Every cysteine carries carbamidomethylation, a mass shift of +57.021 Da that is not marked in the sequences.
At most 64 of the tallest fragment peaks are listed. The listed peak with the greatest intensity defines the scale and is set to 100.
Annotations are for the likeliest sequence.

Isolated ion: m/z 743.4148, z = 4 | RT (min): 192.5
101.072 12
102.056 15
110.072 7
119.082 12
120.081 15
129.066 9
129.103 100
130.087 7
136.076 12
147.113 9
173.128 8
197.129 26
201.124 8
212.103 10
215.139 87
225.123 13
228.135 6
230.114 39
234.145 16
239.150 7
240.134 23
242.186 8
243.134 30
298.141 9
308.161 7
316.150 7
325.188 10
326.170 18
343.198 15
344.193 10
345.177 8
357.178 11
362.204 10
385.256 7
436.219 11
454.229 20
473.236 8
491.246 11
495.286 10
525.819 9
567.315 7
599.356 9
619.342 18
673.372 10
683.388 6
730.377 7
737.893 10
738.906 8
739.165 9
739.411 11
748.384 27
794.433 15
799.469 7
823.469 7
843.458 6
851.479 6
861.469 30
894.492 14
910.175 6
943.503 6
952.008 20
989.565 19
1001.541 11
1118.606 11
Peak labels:
  147.113 y1 +K
  234.145 y2 +S
  362.204 y3 +Q
  491.246 y4 +E
  619.342 y5 +K
  748.384 y6 +E
  861.469 y7 +I
  989.565 y8 +K
  495.286 y8^2+
  1118.606 y9 +E
  673.372 y11^2+ +NL
  737.893 y12^2+ +E
  794.433 y13^2+ +L
  894.492 y15^2+ +SL
  952.008 y16^2+ +D
  1001.541 y17^2+ +V
  910.175 y23^3+
  243.134 b2 +EL
  129.103 y1-H2O
  130.087 y1-NH3
  344.193 y3-H2O
  345.177 y3-NH3
  473.236 y4-H2O
  730.377 y6-H2O
  843.458 y7-H2O
  225.123 b2-H2O
  326.170 b3-H2O
  454.229 b4-H2O
  567.315 b5-H2O
  823.469 b7-H2O
  525.819 b9-H2O^2+
  683.388 b12-H2O^2+
  102.056 a1
  215.139 a2
  738.906 parent-H2O^4+
  739.165 parent-NH3^4+
  173.128 int(SL-CO)
  201.124 int(SL)
  212.103 int(TQ-H2O)
  228.135 int(NL)
  230.114 int(TQ)
  242.186 int(IK)
  298.141 int(DSL-H2O)
  316.150 int(DSL)
  325.188 int(LTQ-H2O)
  343.198 int(LTQ)
  357.178 int(LEN)
  385.256 int(KQK)
  101.072 Q immonium
  739.411 parent-NH3^4+ isotope
Best match: ELTQIKQKVDSLLENLEKIEKEQSK, almost certain
Mods: none
Chemical formula: C129H224N34O45
Theoretical neutral mass: 2969.6285 Da
Precursor mass error: +0.5 ppm
Matched intensity: 83%
Precursor neutral mass: 2969.630 Da
Residues whose order the peaks leave open: E1-L2, T3-K8, S11-L12, N15-L16

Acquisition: Taxon: Homo sapiens. Sample details: material: peripheral blood mononuclear cells; treatment: inflammatory stimulation plus dexamethasone; extract: nuclear proteins; method: Q Exactive LC-MS/MS. Fragment ions were generated by HCD.